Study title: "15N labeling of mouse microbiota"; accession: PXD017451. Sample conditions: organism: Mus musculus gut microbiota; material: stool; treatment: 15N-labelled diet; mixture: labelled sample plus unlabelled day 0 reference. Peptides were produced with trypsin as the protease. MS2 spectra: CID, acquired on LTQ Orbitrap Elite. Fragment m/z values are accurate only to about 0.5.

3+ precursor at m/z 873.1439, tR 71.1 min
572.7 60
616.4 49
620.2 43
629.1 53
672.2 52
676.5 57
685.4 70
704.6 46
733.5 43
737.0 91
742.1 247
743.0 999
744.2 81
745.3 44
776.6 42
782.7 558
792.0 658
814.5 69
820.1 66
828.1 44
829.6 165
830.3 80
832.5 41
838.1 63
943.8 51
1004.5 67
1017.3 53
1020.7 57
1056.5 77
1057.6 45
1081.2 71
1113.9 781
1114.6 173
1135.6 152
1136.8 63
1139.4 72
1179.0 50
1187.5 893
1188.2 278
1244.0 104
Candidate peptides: {"IVQFQSKPNTILLPHHADADFLL": "99%"}
Modified residues: none | Elemental formula: C122H189N31O33 | Monoisotopic mass: 2616.4064 Da | Precursor mass error: +1.3 ppm | Share of listed intensity explained: 63% | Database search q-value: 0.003 | Termini: one end was not made by the enzyme
Marked peaks: 616.4 [b5], 629.1 [b11++], 742.1 [b13++], 743.0 [b20+++], 792.0 [b21+++], 814.5 [b7-NH3], 829.6 [b22+++ or y22-H2O+++], 1113.9 [b20++], 1135.6 [y10], 1136.8 [y10 iso1], 1187.5 [b21++], 1244.0 [b22++ or y22-H2O++]